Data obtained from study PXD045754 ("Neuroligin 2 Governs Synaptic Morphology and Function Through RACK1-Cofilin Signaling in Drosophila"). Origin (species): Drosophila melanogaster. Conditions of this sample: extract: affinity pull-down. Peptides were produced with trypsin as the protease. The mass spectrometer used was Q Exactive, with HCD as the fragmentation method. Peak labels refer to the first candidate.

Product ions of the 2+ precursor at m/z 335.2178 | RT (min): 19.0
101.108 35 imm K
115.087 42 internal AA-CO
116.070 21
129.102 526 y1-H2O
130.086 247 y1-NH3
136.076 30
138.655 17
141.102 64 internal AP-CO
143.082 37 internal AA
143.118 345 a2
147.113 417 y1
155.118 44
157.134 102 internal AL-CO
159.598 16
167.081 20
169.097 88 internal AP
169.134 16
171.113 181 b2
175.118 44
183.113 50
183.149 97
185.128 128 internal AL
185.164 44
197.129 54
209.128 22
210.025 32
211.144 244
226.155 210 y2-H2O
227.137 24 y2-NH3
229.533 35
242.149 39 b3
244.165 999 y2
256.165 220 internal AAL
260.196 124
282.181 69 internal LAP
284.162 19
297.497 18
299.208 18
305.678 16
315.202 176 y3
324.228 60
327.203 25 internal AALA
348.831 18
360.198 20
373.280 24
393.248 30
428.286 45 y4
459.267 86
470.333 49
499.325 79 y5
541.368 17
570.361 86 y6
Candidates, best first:
#1 VAALAPK (very strong, 99%)
Modified residues: none; Molecular formula: C31H56N8O8; Monoisotopic mass: 668.4221 Da; Precursor error: -1.6 ppm; Share of listed intensity explained: 77%; Backbone bonds with an ion: 6 of 6; Species: Drosophila melanogaster; Observed mass: 668.421 Da; Residues the ladder does not order: none